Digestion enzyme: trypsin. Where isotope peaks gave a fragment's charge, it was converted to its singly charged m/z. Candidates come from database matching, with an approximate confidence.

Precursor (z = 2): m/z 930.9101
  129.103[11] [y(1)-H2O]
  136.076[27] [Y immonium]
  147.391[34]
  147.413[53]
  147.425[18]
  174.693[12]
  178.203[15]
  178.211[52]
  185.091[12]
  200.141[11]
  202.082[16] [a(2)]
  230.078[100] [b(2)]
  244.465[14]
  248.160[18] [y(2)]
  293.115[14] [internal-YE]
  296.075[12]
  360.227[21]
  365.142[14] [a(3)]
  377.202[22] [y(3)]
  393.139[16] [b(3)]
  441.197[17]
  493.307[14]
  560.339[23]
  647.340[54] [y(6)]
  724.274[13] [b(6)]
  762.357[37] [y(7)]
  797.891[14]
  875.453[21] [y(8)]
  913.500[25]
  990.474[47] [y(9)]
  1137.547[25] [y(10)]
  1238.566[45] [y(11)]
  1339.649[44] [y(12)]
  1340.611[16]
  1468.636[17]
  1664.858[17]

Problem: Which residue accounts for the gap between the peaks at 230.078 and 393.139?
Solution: A difference of 163.061 is observed; it matches tyrosine (Y), residue mass 163.063.

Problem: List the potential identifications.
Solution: DNYETTFDLDGNVETK
Posterior probability: 99%
Other contenders: -

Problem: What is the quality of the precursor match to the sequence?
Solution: The computed m/z is 930.9103; the error is therefore -0.3 ppm.

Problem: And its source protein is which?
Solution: Uncharacterized protein LOC118261877 (LOC118261877, A0A9R0E1E9, Spodoptera frugiperda), residues 615 to 630 (not unique: other genes encoding it, 1).

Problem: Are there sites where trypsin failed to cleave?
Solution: No.